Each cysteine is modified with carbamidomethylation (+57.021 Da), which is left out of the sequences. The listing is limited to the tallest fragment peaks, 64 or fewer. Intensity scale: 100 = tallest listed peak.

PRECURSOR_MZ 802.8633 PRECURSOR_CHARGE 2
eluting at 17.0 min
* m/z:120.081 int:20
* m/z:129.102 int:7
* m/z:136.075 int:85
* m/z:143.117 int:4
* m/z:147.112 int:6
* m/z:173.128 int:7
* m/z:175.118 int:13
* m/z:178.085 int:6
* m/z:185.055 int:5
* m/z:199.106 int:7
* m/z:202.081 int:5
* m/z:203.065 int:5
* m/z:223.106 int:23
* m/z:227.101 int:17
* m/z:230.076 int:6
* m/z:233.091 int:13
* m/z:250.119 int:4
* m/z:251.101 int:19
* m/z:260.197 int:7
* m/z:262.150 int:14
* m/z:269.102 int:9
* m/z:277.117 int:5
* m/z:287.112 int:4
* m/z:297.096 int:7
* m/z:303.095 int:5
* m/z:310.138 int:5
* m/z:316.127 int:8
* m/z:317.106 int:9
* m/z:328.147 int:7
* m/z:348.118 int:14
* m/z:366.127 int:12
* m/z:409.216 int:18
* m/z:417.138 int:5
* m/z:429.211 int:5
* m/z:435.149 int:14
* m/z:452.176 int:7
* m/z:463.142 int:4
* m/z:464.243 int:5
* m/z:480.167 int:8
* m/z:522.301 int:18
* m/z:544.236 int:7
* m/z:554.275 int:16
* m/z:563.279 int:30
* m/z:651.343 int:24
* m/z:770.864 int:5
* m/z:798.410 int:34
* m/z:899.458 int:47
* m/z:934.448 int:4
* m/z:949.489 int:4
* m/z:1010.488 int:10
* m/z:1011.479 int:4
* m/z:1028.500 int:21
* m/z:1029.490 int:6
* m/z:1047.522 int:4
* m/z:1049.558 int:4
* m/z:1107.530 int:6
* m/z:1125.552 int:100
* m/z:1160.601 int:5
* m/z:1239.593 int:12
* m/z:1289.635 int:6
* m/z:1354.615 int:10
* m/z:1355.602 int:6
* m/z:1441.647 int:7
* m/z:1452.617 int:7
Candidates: {"YSDNPETFELFSR": "secure, 99%"}
Mods: none | Molecular formula: C72H101N17O25 | Calculated monoisotopic mass: 1603.7155 Da | Precursor mass error: -2.1 ppm | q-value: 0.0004 | Source protein: Uncharacterized protein DDB_G0279527 (DDB_G0279527, Q54WN8) | Protein positions: 110-122 | Measured neutral mass: 1603.712 Da | Stretches of unproven order: none
Interpreted peaks: immonium F at 120.081 | immonium Y at 136.075 | y1 at 175.118 | int(SD-H2O) at 185.055 | int(PE-CO) at 199.106 | int(DN-CO) at 202.081 | int(SD) at 203.065 | a2 at 223.106 | int(PE) at 227.101 | int(DN) at 230.076 | b2-H2O at 233.091 | b2 at 251.101 | y2 at 262.150 | int(FE) at 277.117 | int(PET-H2O) at 310.138 | int(SDN) at 317.106 | int(PET) at 328.147 | b3-H2O at 348.118 | b3 at 366.127 | y3 at 409.216 | a4 at 452.176 | b4-NH3 at 463.142 | b4 at 480.167 | y4 at 522.301 | y9-H2O++ at 554.275 | y9++ at 563.279 | y5 at 651.343 | y6 at 798.410 | y7 at 899.458 | y8-H2O at 1010.488 | y8-NH3 at 1011.479 | y8 at 1028.500 | y9 at 1125.552 | y10 at 1239.593 | y11 at 1354.615 | y12 at 1441.647

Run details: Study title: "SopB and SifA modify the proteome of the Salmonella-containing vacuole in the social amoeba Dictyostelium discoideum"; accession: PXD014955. Species listed for the study: Dictyostelium discoideum and Salmonella enterica subsp. enterica serovar Typhimurium str. 14028S. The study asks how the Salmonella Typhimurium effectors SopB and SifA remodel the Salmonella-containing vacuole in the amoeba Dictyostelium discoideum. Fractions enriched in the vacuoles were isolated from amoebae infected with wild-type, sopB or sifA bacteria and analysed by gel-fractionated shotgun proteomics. Conditions of this sample: fraction: gel slice 3. Cleavage enzyme: trypsin. Fragmentation by HCD; spectra measured on Q Exactive.